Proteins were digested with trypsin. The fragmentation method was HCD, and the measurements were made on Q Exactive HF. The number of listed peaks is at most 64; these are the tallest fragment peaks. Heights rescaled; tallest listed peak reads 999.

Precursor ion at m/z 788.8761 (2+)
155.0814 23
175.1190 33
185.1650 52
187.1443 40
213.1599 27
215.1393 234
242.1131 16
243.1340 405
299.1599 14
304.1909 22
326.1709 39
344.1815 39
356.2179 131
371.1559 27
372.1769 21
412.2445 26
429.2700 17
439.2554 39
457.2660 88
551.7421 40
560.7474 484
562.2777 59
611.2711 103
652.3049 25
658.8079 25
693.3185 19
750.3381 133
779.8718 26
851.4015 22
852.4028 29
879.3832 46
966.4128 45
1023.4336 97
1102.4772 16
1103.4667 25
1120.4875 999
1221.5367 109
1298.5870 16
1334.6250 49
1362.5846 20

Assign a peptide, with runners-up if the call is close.
LELTPGSEGMGGC[Carbamidomethyl]IR
Match confidence: almost certain

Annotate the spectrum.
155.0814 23 PG internal
175.1190 33 y_1
185.1650 52 n/a
187.1443 40 n/a
213.1599 27 n/a
215.1393 234 a_2
242.1131 16 PGS internal
243.1340 405 b_2
299.1599 14 n/a
304.1909 22 n/a
326.1709 39 ELT-H2O internal
344.1815 39 ELT internal
356.2179 131 b_3
371.1559 27 PGSE internal
372.1769 21 n/a
412.2445 26 n/a
429.2700 17 a_4
439.2554 39 b_4-H2O
457.2660 88 b_4
551.7421 40 y_11-H2O(2+)
560.7474 484 y_11(2+)
562.2777 59 y_5
611.2711 103 y_12(2+)
652.3049 25 n/a
658.8079 25 y_13-H2O(2+)
693.3185 19 y_6
750.3381 133 y_7
779.8718 26 precursor-H2O(2+)
851.4015 22 n/a
852.4028 29 n/a
879.3832 46 y_8
966.4128 45 y_9
1023.4336 97 y_10
1102.4772 16 y_11-H2O
1103.4667 25 y_11-NH3
1120.4875 999 y_11
1221.5367 109 y_12
1298.5870 16 n/a
1334.6250 49 y_13
1362.5846 20 n/a

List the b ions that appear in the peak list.
b2, b3 and b4.

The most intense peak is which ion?
Peak m/z 1120.4875 -> y_11: the last 11 residues (PGSEGMGGCIR), charge 1+.

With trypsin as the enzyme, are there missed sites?
No, none.